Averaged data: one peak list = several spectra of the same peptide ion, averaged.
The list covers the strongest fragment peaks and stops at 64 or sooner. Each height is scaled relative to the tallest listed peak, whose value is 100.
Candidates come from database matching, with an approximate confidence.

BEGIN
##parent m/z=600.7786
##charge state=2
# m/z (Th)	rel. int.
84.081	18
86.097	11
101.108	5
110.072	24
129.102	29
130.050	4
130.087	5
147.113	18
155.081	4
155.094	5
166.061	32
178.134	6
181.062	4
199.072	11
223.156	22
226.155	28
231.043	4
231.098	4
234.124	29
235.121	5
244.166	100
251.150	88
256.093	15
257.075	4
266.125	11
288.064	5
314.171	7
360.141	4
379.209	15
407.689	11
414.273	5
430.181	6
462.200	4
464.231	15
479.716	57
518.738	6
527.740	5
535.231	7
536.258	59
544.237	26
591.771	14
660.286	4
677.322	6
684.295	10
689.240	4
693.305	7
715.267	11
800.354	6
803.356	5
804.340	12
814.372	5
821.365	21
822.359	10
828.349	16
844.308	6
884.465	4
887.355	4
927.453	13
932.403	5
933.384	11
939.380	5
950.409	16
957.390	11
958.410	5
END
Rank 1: LHQC[+305.0682]GLPK (very high)
Modified residues: glutathionylation on C4
Calculated monoisotopic mass: 1199.5427 Da
Explained intensity: 51%
Bond coverage: 7 of 7
From protein: DNA-directed RNA polymerase subunit beta' (rpoC, P0A8T7)
Residues: 363-370
Taxon: Escherichia coli
Order not fixed by the main ion series: none
Peak annotations: 84.081 is imm. K-17, 86.097 is imm. L/I, 101.108 is imm. K, 110.072 is imm. H, 129.102 is y1-18, 130.087 is y1-17, 147.113 is y1, 223.156 is a2, 226.155 is y2-18, 244.166 is y2, 251.150 is b2, 266.125 is internal HQ, 379.209 is b3, 414.273 is y4, 544.237 is y7^2+, 591.771 is p-18^2+, 844.308 is b5, 933.384 is y6-17, 939.380 is b6-18, 950.409 is y6, 957.390 is b6

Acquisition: Source organism: Escherichia coli. Precursor fragmentation: HCD.